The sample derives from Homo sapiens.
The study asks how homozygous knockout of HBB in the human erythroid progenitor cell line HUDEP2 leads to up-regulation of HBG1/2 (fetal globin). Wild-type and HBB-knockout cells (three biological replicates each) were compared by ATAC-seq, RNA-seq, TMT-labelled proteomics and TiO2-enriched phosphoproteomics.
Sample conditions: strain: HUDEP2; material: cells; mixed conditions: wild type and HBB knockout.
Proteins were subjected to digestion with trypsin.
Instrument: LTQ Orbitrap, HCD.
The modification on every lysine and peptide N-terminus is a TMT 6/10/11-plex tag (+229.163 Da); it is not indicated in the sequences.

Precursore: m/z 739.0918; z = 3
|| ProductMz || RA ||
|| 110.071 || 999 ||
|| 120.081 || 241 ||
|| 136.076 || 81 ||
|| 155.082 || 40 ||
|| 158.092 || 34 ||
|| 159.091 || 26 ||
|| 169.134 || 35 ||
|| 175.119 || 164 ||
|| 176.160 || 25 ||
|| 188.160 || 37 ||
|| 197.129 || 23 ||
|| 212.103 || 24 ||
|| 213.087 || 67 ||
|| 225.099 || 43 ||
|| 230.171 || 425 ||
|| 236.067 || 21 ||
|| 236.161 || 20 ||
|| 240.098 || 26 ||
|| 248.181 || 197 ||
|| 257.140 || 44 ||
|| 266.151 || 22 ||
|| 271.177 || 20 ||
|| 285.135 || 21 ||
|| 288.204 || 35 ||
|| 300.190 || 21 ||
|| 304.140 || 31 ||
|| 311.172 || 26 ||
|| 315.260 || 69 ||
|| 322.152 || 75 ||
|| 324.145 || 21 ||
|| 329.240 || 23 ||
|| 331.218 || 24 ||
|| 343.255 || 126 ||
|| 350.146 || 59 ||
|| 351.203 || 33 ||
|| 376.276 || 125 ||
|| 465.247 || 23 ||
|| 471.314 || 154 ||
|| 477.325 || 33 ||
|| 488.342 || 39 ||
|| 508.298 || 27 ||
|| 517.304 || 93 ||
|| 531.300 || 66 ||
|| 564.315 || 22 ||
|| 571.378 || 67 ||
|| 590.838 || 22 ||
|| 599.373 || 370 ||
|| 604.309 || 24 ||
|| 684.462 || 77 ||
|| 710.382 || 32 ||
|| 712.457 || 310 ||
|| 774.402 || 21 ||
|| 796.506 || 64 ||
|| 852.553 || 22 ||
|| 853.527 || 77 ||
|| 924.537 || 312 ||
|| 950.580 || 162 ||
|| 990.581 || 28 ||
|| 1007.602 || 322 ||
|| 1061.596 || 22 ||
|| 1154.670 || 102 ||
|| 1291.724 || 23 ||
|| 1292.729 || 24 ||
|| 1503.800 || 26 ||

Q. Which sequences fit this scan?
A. IQQLPDHFGPGPVNVVLR - 0.99

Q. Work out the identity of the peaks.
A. 175.12 y1 | 288.20 y2 | 796.51 y7 | 853.53 y8 | 950.58 y9 | 1007.60 y10 | 1154.67 y11 | 1291.72 y12 | 1503.80 y14 | 343.26 b1 | 471.31 b2 | 599.37 b3 | 712.46 b4 | 924.54 b6 | 1061.60 b7 | 531.30 b7^2+ | 710.38 b11^2+ | 158.09 y1-NH3 | 271.18 y2-NH3 | 990.58 y10-NH3 | 315.26 a1 | 571.38 a3 | 684.46 a4 | 155.08 int(GP) | 169.13 int(PV-CO) | 197.13 int(PV) | 212.10 int(GPG) | 213.09 int(PD) | 257.14 int(HF-CO) | 285.14 int(HF) | 311.17 int(PVN) | 350.15 int(PDH) | 351.20 int(PGPV) | 465.25 int(PGPVN) | 564.32 int(PGPVNV) | 110.07 Imm-H | 120.08 Imm-F | 230.17 tag ion | 1292.73 y12 isotope